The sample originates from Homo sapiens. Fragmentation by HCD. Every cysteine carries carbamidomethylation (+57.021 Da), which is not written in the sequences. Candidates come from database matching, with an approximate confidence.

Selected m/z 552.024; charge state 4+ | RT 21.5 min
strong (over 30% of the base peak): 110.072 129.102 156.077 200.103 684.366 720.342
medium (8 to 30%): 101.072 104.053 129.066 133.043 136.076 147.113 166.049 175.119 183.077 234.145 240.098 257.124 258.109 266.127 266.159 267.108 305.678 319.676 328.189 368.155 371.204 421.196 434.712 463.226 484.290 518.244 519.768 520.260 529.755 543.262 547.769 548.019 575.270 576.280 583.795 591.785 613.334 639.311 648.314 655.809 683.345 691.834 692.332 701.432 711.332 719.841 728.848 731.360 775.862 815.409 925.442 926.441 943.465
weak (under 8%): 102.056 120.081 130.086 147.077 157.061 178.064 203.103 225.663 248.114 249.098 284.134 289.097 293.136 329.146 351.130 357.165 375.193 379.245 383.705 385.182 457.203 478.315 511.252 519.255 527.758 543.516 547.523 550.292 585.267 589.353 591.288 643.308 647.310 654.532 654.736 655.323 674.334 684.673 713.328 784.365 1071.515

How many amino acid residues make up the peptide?
21 residues in total.

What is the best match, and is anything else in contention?
HKLVCQGSEGALGHGVGPHQH, 99%

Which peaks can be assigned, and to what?
imm. H at 110.072, y_1 at 156.077, y_15(2+) at 720.342, y_7 at 731.360, imm. Q at 101.072, y_12(2+) at 583.795, y_5 at 575.270, precursor-NH3(4+) M+1 at 548.019, imm. C(cam) at 133.043, precursor-NH3(4+) at 547.769, internal EGA-H2O at 240.098, y_2-NH3 at 267.108, y_15-H2O(2+) at 711.332, y_9(2+) at 463.226, y_13(2+) at 648.314, y_9 at 925.442, b_14-H2O(2+) at 728.848, y_2-H2O at 266.127, b_2 at 266.159, y_14(2+) M+1 at 692.332, y_8(2+) at 434.712, b_9(2+) at 520.260, internal EGA at 258.109, y_16-NH3(2+) at 775.862, y_14(2+) at 691.834, internal GA at 129.066, y_3 at 421.196, b_5(2+) at 319.676, y_4 at 518.244, y_10(2+) at 519.768, y_13-H2O(2+) at 639.311, b_4 at 478.315, precursor-H2O(4+) at 547.523, b_15(3+) at 511.252, y_6 at 674.334, imm. E at 102.056, y_2 at 284.134, y_16(2+) at 784.365, internal CQ at 289.097, y_19(3+) at 647.310, b_6-NH3(2+) at 375.193, b_6(2+) at 383.705, b_3 at 379.245